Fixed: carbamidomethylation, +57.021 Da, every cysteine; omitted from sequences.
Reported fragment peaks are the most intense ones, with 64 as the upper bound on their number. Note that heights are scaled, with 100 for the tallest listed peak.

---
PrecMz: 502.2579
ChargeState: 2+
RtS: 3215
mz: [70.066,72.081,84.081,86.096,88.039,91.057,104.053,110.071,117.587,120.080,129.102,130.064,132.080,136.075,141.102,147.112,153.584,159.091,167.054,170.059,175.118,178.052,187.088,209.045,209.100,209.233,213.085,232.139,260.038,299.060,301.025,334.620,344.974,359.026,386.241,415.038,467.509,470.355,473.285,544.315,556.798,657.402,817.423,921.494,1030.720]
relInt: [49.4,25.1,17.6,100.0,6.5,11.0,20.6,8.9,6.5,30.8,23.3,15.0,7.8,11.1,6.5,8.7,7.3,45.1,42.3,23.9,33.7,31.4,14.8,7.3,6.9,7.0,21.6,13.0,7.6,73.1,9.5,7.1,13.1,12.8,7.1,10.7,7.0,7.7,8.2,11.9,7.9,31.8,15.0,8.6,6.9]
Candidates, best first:
  WCLAQGLR (99%)
Mods: only the fixed ones | Elemental formula: C44H70N14O11S | Calculated monoisotopic mass: 1002.5069 Da | Precursor error: -5.6 ppm | Share of listed intensity explained: 29% | Cleavages seen: 5 of 7 | Protein: N-acetyltransferase domain-containing protein (NITMOv2_1961, A0A0K2GBQ2) | Stretches of unproven order: Q5-L7
Marked peaks:
y1	175.118
y4	473.285
y5	544.315
y6	657.402
y7	817.423
imm L/I	86.096
imm W	159.091

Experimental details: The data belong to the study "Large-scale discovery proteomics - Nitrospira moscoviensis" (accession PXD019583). The sample originates from Nitrospira moscoviensis. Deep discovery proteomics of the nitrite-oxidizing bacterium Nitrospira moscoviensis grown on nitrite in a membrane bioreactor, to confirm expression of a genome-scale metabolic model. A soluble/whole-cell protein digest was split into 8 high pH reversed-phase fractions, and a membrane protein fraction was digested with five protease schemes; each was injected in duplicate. Experimental condition: run type: fraction series; strain: M-1; genome: NZ_CP011801.1; material: cells; medium: NOB mineral salts medium with nitrite; setting: membrane bioreactor, steady state; extract: soluble protein fraction, high pH reversed-phase fractionated; fraction: high pH fraction 5. For digestion, trypsin was used. Mass spectrometer: Q Exactive.